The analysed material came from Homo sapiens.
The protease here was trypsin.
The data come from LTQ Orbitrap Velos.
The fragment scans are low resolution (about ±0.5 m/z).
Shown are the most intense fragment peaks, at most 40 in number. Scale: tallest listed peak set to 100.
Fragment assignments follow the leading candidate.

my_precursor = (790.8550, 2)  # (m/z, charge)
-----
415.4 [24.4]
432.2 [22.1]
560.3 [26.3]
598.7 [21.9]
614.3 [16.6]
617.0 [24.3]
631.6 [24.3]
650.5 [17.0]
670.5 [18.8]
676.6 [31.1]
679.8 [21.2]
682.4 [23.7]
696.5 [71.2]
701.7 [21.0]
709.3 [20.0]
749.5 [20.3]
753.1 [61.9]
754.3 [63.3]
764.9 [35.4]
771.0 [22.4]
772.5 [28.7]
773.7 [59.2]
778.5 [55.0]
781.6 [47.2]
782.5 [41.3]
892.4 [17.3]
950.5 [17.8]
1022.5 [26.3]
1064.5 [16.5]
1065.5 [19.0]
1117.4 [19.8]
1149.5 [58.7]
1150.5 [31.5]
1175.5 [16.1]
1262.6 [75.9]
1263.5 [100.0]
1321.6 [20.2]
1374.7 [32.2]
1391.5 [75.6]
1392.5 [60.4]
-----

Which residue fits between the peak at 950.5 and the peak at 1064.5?
The spacing of 114.0 matches asparagine (N), whose residue mass is 114.0.

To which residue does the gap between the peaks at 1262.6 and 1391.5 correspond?
Delta = 128.9; match: glutamate (E) (residue mass 129.0).

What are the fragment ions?
y4 at 432.2; y5 at 560.3; y8 at 950.5; y9 at 1064.5; b6 at 778.5; b7 at 892.4; b9 at 1149.5; b10 at 1262.6; b11 at 1391.5; b11^2 at 696.5; b5-NH3 at 614.3; precursor-H2O^2 at 781.6; b9 M+1 at 1150.5; b11 M+1 at 1392.5

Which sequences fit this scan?
KDLC[+57.0215]NFNEQLENG (99%)

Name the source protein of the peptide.
CD59 glycoprotein (CD59, P13987), residues 91 to 103.